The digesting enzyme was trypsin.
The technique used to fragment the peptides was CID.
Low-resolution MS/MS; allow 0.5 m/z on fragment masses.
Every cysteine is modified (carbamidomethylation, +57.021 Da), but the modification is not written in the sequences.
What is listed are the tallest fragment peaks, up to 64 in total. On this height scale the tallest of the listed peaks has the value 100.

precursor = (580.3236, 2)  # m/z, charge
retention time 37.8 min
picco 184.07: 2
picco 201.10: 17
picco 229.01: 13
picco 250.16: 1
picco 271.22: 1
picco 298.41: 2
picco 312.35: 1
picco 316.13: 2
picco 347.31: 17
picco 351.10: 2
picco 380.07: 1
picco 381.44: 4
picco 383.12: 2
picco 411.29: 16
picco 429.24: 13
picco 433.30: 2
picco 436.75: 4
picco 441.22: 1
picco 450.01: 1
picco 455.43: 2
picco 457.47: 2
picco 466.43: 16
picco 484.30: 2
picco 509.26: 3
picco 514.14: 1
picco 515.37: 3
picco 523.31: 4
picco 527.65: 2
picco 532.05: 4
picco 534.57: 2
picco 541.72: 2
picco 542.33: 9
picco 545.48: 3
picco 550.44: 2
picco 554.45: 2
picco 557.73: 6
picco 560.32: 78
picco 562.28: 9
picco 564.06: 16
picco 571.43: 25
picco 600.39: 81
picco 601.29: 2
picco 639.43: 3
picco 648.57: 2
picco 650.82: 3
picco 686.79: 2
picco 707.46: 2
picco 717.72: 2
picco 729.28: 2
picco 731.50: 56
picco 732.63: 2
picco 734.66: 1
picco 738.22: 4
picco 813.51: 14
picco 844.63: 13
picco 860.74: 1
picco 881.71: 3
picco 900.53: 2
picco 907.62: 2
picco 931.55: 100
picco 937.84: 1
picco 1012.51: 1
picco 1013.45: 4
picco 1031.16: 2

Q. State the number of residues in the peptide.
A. Residue count: 11.

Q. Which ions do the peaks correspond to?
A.
347.31,y3
600.39,y6
731.50,y7
844.63,y8
931.55,y9
466.43,y9^2+
229.01,b2
316.13,b3
429.24,b4
560.32,b5
813.51,b8
1013.45,b10
411.29,b4-18
542.33,b5-18
639.43,b6-18
201.10,a2
571.43,precursor-18^2+
601.29,y6 13C
732.63,y7 13C

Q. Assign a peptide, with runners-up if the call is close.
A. DISLMPGVSIK 0.99

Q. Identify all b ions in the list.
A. b2, b3, b4, b5, b8 and b10.

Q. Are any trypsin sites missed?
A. It has none.

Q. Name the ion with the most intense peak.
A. The m/z 931.55 peak is y9, meaning the last 9 residues (SLMPGVSIK), charge 1+.